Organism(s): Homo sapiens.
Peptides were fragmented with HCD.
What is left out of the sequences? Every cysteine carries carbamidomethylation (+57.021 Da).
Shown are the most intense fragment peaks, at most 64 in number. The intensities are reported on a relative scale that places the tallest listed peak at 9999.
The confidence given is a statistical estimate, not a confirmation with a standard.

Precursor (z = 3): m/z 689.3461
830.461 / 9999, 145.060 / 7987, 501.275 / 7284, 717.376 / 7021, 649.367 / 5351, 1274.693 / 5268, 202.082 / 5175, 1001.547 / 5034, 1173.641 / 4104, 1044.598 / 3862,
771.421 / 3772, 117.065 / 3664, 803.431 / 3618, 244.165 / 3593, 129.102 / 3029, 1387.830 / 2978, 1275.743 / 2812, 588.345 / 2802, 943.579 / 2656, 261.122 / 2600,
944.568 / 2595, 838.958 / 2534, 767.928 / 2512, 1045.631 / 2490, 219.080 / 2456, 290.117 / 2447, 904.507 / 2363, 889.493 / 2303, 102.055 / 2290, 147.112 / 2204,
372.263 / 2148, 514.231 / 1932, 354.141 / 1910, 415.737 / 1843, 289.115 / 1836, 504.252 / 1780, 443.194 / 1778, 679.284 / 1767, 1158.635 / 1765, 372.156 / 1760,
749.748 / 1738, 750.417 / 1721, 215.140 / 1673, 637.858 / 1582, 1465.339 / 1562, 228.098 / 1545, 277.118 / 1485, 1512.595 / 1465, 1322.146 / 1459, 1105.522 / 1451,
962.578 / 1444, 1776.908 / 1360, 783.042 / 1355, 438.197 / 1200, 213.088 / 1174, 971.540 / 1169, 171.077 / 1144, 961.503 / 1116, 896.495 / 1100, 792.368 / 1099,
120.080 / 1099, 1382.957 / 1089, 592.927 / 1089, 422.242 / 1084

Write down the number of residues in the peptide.
The peptide has 20 residues.

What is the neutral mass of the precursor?
Mass (neutral) 2065.016 Da, computed as (m/z − 1.00728) × 3.

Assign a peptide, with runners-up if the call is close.
SGGSTAAM(ox)ITETIIETDKPK, probability 0.99

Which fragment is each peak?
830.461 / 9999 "y7", 145.060 / 7987 "b2", 501.275 / 7284 "n/a", 717.376 / 7021 "y6", 649.367 / 5351 "n/a", 1274.693 / 5268 "y11", 202.082 / 5175 "b3", 1001.547 / 5034 "n/a", 1173.641 / 4104 "y10", 1044.598 / 3862 "y9",
771.421 / 3772 "n/a", 117.065 / 3664 "a2", 803.431 / 3618 "y14^2", 244.165 / 3593 "y2", 129.102 / 3029 "y1-H2O", 1387.830 / 2978 "n/a", 1275.743 / 2812 "n/a", 588.345 / 2802 "y5", 943.579 / 2656 "n/a", 261.122 / 2600 "a4",
944.568 / 2595 "n/a", 838.958 / 2534 "y15^2", 767.928 / 2512 "n/a", 1045.631 / 2490 "n/a", 219.080 / 2456 "internal-AM(ox)", 290.117 / 2447 "internal-AAM(ox)", 904.507 / 2363 "n/a", 889.493 / 2303 "n/a", 102.055 / 2290 "Imm-E", 147.112 / 2204 "y1",
372.263 / 2148 "y3", 514.231 / 1932 "b7-H2O", 354.141 / 1910 "n/a", 415.737 / 1843 "y7^2", 289.115 / 1836 "b4", 504.252 / 1780 "n/a", 443.194 / 1778 "b6-H2O", 679.284 / 1767 "b8", 1158.635 / 1765 "n/a", 372.156 / 1760 "b5-H2O",
749.748 / 1738 "n/a", 750.417 / 1721 "n/a", 215.140 / 1673 "internal-IT", 637.858 / 1582 "y11^2", 1465.339 / 1562 "n/a", 228.098 / 1545 "n/a", 277.118 / 1485 "n/a", 1512.595 / 1465 "n/a", 1322.146 / 1459 "n/a", 1105.522 / 1451 "n/a",
962.578 / 1444 "n/a", 1776.908 / 1360 "n/a", 783.042 / 1355 "n/a", 438.197 / 1200 "n/a", 213.088 / 1174 "n/a", 971.540 / 1169 "n/a", 171.077 / 1144 "n/a", 961.503 / 1116 "y18^2", 896.495 / 1100 "n/a", 792.368 / 1099 "b9",
120.080 / 1099 "n/a", 1382.957 / 1089 "n/a", 592.927 / 1089 "n/a", 422.242 / 1084 "n/a"

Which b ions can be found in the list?
b2, b3, b4, b8 and b9.

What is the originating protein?
Coatomer subunit delta (ARCN1, P48444), residues 192 to 211.